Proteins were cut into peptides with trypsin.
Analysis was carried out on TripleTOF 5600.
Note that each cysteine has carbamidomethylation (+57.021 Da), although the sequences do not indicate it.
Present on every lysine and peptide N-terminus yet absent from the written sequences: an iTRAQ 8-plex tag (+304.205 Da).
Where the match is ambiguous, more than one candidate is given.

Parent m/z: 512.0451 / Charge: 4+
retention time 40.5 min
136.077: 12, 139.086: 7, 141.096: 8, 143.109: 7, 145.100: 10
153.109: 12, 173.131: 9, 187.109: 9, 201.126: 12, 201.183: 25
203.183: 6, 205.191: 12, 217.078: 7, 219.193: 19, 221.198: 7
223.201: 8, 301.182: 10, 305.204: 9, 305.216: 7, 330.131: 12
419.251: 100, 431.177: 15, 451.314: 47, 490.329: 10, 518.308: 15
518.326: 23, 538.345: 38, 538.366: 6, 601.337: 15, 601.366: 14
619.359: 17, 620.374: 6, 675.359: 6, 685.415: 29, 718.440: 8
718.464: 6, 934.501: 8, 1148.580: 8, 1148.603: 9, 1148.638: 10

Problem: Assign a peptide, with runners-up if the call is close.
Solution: NVTVTDVDIVFSK
Posterior probability: 99%

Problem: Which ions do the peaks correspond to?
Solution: 419.251 = b1; 451.314 = y1; 538.345 = y2; 685.415 = y3; 518.326 = b2; 619.359 = b3; 601.366 = b3-18; 490.329 = a2; 1148.603 = b8; 718.440 = b4; 934.501 = b6; 217.078 = int. TD

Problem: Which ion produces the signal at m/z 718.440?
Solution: For m/z 718.440, the assignment is b4: the first 4 residues (NVTV), charge 1+.

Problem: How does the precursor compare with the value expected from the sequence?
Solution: The m/z calculates to 512.0489, so the error is -7.5 ppm.